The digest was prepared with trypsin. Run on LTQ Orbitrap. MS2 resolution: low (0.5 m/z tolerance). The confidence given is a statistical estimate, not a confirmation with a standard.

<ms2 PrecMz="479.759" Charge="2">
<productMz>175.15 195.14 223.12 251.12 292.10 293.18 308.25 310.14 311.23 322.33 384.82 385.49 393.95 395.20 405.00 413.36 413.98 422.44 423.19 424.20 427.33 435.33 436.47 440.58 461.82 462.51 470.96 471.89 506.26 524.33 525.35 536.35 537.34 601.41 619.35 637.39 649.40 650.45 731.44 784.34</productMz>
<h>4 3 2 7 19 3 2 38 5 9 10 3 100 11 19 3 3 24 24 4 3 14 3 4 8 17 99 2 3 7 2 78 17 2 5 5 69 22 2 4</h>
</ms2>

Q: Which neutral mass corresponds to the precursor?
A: Multiplying (m/z − 1.00728) by 2 gives a neutral mass of 957.503 Da.

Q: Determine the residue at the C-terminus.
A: Arginine, i.e. R.

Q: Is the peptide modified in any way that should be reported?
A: No, there is none to report.

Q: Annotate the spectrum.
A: 175.15 = y1; 292.10 = b3-H2O; 310.14 = b3; 322.33 = y2; 384.82 = y6-H2O^2; 393.95 = y6^2; 422.44 = y7^2; 435.33 = y3; 436.47 = y3 M+1; 470.96 = parent-H2O^2; 506.26 = b5-H2O; 524.33 = b5; 525.35 = b5 M+1; 536.35 = y4; 537.34 = y4 M+1; 619.35 = b6-H2O; 637.39 = b6; 649.40 = y5; 650.45 = y5 M+1; 784.34 = b7

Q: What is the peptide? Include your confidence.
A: DGHLTLFR (99%)

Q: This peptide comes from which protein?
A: HEAT repeat, putative (Q53K35), residues 1674 to 1681 (shared; other genes: 5).